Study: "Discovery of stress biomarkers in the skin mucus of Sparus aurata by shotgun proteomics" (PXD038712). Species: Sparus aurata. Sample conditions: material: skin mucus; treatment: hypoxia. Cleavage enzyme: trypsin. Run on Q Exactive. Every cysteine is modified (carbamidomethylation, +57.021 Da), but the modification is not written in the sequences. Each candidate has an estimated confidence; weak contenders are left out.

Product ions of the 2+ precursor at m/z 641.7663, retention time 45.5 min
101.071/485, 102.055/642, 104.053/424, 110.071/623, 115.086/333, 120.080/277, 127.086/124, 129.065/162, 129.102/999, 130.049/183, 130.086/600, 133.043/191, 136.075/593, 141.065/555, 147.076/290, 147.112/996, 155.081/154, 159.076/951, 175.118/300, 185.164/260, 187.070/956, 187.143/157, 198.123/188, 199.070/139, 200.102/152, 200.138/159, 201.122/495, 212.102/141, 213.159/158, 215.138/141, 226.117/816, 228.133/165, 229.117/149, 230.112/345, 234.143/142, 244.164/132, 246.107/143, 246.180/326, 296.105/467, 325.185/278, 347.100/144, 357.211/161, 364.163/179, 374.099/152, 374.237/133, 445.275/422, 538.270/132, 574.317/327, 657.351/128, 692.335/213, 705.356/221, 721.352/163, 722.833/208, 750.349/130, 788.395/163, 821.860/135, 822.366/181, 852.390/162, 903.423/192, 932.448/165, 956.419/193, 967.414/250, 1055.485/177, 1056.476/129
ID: GEEDM(+15.99)MEAQVK
How sure: tentative, 60%
Could also be: GEEDMM(+15.99)EAQVK, tentative, 40%
Too few site-determining ions to place the modification firmly.
From protein: T-complex protein 1 subunit theta (CCT8, A0A671WRU4); Observed mass: 1281.518 Da
Annotation under the best match: imm(Q) 101.071; imm(E) 102.055; imm(M) 104.053; y1-H2O 129.102; y1-NH3 130.086; y1 147.112; a2 159.076; b2 187.070; y2 246.180; y3-NH3 357.211; y3 374.237; y4 445.275; y5 574.317; y6 705.356; y7-CH4SO 788.395; y7 852.390; y8-CH4SO 903.423; y8 967.414